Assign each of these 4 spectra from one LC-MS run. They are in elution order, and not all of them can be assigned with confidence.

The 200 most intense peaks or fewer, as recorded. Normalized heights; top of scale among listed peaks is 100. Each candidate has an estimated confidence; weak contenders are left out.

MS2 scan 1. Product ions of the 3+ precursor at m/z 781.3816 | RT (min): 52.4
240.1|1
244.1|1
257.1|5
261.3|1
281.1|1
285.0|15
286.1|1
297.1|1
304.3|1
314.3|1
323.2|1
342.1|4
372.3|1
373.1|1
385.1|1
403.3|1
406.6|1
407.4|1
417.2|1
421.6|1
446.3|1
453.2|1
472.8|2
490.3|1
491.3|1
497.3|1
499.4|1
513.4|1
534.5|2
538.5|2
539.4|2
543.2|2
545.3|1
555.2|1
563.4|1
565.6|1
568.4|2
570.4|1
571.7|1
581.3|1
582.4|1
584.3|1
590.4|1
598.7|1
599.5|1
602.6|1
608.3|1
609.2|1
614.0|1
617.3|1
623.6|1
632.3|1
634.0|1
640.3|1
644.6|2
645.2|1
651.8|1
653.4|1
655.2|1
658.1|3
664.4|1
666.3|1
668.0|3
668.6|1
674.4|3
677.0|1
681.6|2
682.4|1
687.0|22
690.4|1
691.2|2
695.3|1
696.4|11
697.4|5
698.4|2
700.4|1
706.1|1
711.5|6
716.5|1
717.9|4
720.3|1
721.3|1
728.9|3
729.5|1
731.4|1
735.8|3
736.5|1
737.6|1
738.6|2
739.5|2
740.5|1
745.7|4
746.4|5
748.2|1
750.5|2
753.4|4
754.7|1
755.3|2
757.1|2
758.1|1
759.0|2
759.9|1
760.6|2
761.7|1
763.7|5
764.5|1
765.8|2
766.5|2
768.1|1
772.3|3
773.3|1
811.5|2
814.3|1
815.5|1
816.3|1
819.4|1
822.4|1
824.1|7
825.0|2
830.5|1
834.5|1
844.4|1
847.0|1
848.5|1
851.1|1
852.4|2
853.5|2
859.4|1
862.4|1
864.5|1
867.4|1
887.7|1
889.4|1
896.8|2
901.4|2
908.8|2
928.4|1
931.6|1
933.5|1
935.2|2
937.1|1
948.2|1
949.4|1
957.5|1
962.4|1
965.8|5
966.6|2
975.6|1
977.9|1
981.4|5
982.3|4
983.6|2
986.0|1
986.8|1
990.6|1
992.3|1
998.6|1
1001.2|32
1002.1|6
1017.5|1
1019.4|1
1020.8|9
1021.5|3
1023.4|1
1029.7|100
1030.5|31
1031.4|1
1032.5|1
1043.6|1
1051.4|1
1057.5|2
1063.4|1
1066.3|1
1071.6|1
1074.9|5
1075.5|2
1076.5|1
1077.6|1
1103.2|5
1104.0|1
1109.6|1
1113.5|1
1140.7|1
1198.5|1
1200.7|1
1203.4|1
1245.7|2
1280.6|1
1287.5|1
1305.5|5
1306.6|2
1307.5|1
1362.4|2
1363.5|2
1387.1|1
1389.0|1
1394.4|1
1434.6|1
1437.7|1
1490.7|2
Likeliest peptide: HFPPAAATDTAAD[Carbamidomethyl]AHDPARPGAK - tentative; else HFPPAAATDTAADAH[Carbamidomethyl]DPARPGAK - speculative
These differ only in where the modification sits.
Interpreted peaks for the leading candidate:
- y21++, 1029.7
- y21+++, 687.0
- b2, 285.0
- y7, 696.4
- y21-H2O++, 1020.8
- b16++, 824.1
- b13-H2O, 1305.5
- y7 iso1, 697.4
- y22++, 1103.2
- y14++, 717.9
- b7-H2O, 674.4
- y22+++, 735.8
- y17-H2O++, 852.4
- y18++, 896.8
- b13-H2O iso1, 1306.6

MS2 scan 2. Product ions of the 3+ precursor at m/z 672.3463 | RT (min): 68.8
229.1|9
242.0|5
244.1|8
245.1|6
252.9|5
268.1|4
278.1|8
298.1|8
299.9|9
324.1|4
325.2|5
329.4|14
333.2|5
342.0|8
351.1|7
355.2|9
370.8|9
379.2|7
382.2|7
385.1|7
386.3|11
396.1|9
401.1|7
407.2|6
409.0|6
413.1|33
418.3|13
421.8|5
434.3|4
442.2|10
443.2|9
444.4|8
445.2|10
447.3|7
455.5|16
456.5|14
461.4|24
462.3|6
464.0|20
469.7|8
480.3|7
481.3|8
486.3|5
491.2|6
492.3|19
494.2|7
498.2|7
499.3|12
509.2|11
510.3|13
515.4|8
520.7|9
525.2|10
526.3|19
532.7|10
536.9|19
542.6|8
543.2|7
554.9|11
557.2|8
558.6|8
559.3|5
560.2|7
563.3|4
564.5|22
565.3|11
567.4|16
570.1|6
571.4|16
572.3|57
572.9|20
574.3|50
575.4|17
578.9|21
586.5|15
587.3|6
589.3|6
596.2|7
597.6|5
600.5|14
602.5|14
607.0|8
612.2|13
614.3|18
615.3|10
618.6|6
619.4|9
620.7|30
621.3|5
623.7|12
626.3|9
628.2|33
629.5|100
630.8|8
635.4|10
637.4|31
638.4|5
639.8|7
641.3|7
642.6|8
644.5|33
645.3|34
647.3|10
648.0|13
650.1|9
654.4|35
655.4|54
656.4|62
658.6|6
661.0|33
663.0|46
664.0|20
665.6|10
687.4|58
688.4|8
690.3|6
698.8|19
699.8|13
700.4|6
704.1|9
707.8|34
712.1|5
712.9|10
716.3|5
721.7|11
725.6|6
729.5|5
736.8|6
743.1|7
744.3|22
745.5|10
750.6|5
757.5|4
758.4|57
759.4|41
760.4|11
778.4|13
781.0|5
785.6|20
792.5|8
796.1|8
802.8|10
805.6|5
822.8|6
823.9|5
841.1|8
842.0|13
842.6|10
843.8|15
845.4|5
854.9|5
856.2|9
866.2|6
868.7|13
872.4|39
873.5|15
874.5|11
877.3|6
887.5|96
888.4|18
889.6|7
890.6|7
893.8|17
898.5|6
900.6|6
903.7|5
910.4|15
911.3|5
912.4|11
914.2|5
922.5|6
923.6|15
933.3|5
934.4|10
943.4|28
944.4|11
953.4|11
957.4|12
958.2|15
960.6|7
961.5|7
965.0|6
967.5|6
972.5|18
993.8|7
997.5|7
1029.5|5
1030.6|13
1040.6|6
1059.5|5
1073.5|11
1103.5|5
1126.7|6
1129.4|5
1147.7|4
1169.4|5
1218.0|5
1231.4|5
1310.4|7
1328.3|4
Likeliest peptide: ERQEAEEAK[Carbamidomethyl]EALLQASR - fair
Interpreted peaks:
- b10++, 629.5
- y8, 887.5
- y6, 687.4
- y10++, 572.3
- y7, 758.4
- y5, 574.3
- b7, 872.4
- b8, 943.4
- y4, 461.4
- y9++, 536.9
- b5, 614.3
- y8 iso1, 888.4
- y5 iso1, 575.4
- b7 iso1, 873.5
- b14++, 842.0
- a3, 386.3
- b8 iso1, 944.4
- b4-H2O, 525.2
- y6 iso1, 688.4
- b4, 543.2
- y4 iso1, 462.3
- y3, 333.2

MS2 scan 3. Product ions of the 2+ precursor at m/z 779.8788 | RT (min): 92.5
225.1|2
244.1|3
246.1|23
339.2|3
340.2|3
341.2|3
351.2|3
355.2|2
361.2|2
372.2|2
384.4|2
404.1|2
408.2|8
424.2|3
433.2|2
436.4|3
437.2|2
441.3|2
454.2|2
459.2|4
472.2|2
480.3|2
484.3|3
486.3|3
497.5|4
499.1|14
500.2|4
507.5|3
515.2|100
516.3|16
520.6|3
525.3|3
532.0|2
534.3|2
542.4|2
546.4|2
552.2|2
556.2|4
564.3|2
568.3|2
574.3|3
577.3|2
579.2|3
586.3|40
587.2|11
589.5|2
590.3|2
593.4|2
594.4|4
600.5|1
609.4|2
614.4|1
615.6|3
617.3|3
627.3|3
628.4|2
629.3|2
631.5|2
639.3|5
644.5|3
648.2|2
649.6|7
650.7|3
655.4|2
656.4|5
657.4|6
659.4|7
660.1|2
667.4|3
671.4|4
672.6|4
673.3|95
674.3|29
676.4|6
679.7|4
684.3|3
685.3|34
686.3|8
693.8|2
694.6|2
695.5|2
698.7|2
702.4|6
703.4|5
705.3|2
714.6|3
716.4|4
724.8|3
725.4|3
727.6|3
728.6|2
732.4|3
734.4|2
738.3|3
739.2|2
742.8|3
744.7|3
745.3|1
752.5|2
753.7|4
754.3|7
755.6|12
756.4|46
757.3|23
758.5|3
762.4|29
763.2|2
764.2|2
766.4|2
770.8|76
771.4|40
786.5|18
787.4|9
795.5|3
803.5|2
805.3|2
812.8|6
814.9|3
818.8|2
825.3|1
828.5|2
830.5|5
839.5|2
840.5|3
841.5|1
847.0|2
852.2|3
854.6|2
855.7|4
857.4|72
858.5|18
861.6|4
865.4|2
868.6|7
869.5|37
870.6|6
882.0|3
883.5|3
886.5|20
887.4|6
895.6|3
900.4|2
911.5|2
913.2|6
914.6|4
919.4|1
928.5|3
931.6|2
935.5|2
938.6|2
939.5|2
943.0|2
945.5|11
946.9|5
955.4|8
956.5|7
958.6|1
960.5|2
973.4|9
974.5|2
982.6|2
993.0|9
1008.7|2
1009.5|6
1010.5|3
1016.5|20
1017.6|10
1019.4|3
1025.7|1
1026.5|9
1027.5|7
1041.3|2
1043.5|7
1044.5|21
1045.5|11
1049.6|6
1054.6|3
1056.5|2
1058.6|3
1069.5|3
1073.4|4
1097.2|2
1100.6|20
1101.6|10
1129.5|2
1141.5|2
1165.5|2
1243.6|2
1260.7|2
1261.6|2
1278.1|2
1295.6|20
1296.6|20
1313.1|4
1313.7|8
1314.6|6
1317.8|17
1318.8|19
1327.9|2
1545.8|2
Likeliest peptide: QLGC[Carbamidomethyl]GWAISAPGN[Deamidated]AR - firm
Modified residues: carbamidomethylation on C4 and deamidation on N13 | Share of listed intensity explained: 63% | Order taken from the database: Q1-L2, P11-G12, A14-R15
Interpreted peaks:
- y5, 515.2
- y7, 673.3
- precursor-H2O++, 770.8
- y9, 857.4
- b7-NH3, 756.4
- y6, 586.3
- b8-NH3, 869.5
- b6-NH3, 685.3
- y7 iso1, 674.3
- y2, 246.1
- b7-NH3 iso1, 757.3
- b10, 1044.5
- b13-NH3, 1296.6
- b13-H2O, 1295.6
- a10, 1016.5
- b8, 886.5
- y11, 1100.6
- y8, 786.5
- y9 iso1, 858.5
- y13, 1317.8
- b5, 516.3
- b5-NH3, 499.1
- a9, 945.5
- y6 iso1, 587.2
- b10 iso1, 1045.5
- y11 iso1, 1101.6
- b10-H2O or y10-NH3, 1026.5
- y8 iso1, 787.4
- b9, 973.4
- b13, 1313.7
- b6-NH3 iso1, 686.3
- b9-H2O, 955.4
- y10, 1043.5
- b8-NH3 iso1, 870.6
- b8 iso1, 887.4
- b13 iso1, 1314.6
- b6, 702.4
- b4, 459.2
- b5-NH3 iso1, 500.2
- b6-H2O, 684.3
- b2-NH3, 225.1
- y9-H2O, 839.5
- y12, 1260.7
- y3, 361.2
- b4-H2O, 441.3
- y7-H2O, 655.4
- b9 iso1, 974.5

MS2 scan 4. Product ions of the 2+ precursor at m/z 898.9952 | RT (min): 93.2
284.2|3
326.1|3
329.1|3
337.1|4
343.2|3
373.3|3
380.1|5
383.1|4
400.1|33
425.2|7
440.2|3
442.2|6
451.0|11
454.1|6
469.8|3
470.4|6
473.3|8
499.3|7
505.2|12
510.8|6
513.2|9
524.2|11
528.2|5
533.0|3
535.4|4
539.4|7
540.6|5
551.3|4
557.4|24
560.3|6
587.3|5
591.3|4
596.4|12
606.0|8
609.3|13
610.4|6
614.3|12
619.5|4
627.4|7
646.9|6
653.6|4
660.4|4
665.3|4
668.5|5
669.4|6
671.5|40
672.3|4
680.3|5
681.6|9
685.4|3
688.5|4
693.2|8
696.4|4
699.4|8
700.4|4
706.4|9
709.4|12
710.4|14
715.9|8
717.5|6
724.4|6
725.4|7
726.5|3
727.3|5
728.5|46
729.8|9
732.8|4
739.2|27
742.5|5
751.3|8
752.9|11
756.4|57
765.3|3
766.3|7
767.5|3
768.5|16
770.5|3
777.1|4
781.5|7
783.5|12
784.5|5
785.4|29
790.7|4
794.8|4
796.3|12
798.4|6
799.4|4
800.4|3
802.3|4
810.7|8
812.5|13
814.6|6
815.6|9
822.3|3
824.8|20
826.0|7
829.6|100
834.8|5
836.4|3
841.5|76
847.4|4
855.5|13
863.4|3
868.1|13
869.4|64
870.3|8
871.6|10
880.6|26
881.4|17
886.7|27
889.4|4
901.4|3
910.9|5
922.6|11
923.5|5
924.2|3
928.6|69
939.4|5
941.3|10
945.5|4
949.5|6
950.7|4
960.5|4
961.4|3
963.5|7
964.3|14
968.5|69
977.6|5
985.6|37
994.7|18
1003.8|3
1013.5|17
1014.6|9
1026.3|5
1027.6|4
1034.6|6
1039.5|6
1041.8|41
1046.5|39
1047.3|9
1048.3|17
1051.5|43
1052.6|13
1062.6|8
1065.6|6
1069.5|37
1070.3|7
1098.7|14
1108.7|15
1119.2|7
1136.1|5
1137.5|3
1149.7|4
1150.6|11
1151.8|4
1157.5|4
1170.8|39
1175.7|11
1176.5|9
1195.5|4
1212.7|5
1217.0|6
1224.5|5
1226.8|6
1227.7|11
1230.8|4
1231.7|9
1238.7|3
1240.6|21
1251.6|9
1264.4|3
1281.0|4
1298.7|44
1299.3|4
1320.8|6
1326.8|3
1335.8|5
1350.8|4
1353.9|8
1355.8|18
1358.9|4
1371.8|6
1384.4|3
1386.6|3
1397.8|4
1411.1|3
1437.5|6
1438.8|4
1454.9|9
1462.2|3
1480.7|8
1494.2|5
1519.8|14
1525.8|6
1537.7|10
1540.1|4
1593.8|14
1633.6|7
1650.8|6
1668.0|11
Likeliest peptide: [Carbamidomethyl]-VDQVQEIVTGNPTVIK - tentative; else VD[Carbamidomethyl]QVQEIVTGNPTVIK - speculative
These differ only in where the modification sits.
Interpreted peaks for the leading candidate:
- y8, 829.6
- a7, 841.5
- y9, 928.6
- b8, 968.5
- b7, 869.4
- b6, 756.4
- y7, 728.5
- y12, 1298.7
- b9-H2O, 1051.5
- y10, 1041.8
- y6, 671.5
- y11, 1170.8
- b9, 1069.5
- b3, 400.1
- y5, 557.4
- b11, 1240.6
- b10-H2O, 1108.7
- a10, 1098.7
- b14-H2O, 1519.8
- b5-H2O, 609.3
- b14, 1537.7
- b7 iso1, 870.3
- b4, 499.3
- b5, 627.4
- y5-H2O, 539.4
- b15, 1650.8
- b12-NH3, 1320.8
- b3-NH3, 383.1
- b13, 1438.8
- y6 iso1, 672.3
- y13, 1397.8

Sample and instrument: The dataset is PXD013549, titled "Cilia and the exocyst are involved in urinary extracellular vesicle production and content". Organism: Canis lupus familiaris. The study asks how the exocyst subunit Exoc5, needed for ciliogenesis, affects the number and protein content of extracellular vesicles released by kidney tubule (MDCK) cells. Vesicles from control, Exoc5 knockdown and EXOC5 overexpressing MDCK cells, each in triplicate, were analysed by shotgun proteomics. Experimental condition: strain: MDCK; material: extracellular vesicles from conditioned medium; medium: MEM with 5% exosome-depleted FBS; extract: ultracentrifugation pellet, tryptic digest. The proteins had been digested by trypsin. The peptides were measured on LTQ Orbitrap Elite. Low-resolution MS/MS; allow 0.5 m/z on fragment masses.